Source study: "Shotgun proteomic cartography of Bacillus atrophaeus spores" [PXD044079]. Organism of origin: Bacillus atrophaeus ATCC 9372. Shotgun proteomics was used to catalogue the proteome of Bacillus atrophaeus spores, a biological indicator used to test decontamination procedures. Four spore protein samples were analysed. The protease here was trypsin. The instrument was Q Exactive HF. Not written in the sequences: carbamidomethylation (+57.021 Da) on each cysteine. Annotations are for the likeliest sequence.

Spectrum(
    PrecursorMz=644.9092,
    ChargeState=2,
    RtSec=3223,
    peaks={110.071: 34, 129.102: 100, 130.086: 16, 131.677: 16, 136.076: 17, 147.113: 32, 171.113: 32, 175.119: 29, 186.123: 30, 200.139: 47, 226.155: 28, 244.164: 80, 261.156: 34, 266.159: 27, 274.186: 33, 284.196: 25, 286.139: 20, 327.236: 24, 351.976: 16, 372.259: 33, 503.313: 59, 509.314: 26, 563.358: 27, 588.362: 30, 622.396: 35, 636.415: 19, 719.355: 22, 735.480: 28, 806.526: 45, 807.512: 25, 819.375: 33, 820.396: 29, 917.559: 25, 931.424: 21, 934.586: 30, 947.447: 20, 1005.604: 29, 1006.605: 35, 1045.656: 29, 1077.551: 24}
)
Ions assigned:
147.113  y1 +K
244.164  y2 +P
372.259  y3 +K
509.314  y4 +H
622.396  y5 +L
735.480  y6 +I
806.526  y7 +A
934.586  y8 +Q
1005.604  y9 +A
503.313  y9++
588.362  y11++ +GI
171.113  b2 +LG
284.196  b3 +I
917.559  b9
1045.656  b10 +K
129.102  y1-H2O
130.086  y1-NH3
226.155  y2-H2O
266.159  int. HK
110.071  immonium H
1006.605  y9 M+1
Top candidate: LGIAQAILHKPK [secure]
Modified residues: none; Formula: C60H105N17O14; Calculated mass: 1287.8027 Da; Error: +0.9 ppm; Bond coverage: 11 of 11; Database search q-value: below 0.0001; Observed mass: 1287.804 Da; Order not fixed by the main ion series: none